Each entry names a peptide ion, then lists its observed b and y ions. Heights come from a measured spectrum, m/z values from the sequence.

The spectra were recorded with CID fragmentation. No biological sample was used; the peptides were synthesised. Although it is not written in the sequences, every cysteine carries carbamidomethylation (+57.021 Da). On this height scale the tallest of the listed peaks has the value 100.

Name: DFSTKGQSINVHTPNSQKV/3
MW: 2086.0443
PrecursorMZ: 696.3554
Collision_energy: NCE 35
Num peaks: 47
231.140 1 y4^2
246.181 7 y2
263.103 10 b2
318.653 1 b6^2
350.135 3 b3
374.240 2 y3
382.682 2 b7^2
387.211 3 y7^2
426.198 2 b8^2
451.182 3 b4
455.741 10 y8^2
461.272 4 y4
482.740 5 b9^2
505.275 5 y9^2
539.762 6 b10^2
562.296 11 y10^2
575.315 7 y5
579.277 14 b5
589.296 15 b11^2
618.838 14 y11^2
636.299 10 b6
657.826 100 b12^2
662.354 19 y12^2
672.367 69 y6
708.349 28 b13^2
726.384 4 y13^2
754.894 29 y14^2
756.876 7 b14^2
764.357 11 b7
773.415 41 y7
813.897 12 b15^2
818.942 26 y15^2
851.389 13 b8
857.413 17 b16^2
869.466 18 y16^2
910.474 26 y8
912.982 68 y17^2
921.442 72 b17^2
964.473 6 b9
985.490 22 b18^2
986.516 7 y18^2
1009.543 5 y9
1078.516 10 b10
1123.585 6 y10
1177.585 12 b11
1314.644 1 b12
1415.691 2 b13

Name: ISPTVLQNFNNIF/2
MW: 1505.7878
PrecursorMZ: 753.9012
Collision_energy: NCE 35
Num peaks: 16
393.213 5 y3
399.224 2 b4
498.292 48 b5
507.256 7 y4
611.376 33 b6
654.325 17 y5
739.435 33 b7
768.367 17 y6
853.478 10 b8
896.426 33 y7
1000.546 14 b9
1009.510 100 y8
1108.579 5 y9
1114.589 5 b10
1228.632 17 b11
1341.716 5 b12

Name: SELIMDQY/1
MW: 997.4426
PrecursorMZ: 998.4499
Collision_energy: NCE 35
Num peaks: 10
310.140 4 y2
330.166 16 b3
425.167 17 y3
443.250 27 b4
556.207 59 y4
574.291 27 b5
669.291 27 y5
689.317 40 b6
782.375 35 y6
817.376 100 b7

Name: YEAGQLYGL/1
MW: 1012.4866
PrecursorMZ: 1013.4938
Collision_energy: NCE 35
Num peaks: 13
293.113 4 b2
352.187 3 y3
364.150 8 b3
421.172 2 b4
465.271 5 y4
549.230 16 b5
593.329 5 y5
650.351 8 y6
662.314 52 b6
721.388 28 y7
825.378 100 b7
850.430 1 y8
882.399 68 b8

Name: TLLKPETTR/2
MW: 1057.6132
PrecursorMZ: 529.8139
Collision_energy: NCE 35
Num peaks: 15
175.119 2 y1
215.139 13 b2
302.158 1 y5^2
328.223 5 b3
366.206 10 y6^2
377.214 4 y3
422.748 15 y7^2
456.318 1 b4
479.290 4 y8^2
506.257 2 y4
603.310 100 y5
682.413 2 b6
731.405 24 y6
844.489 16 y7
884.509 2 b8

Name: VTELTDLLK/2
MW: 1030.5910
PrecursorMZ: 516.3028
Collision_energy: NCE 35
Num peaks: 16
201.123 27 b2
260.197 3 y2
330.166 6 b3
373.281 4 y3
416.245 3 y7^2
443.250 10 b4
466.769 12 y8^2
488.308 30 y4
544.298 2 b5
589.356 27 y5
659.325 2 b6
702.440 29 y6
772.409 2 b7
831.482 100 y7
885.493 6 b8
932.530 15 y8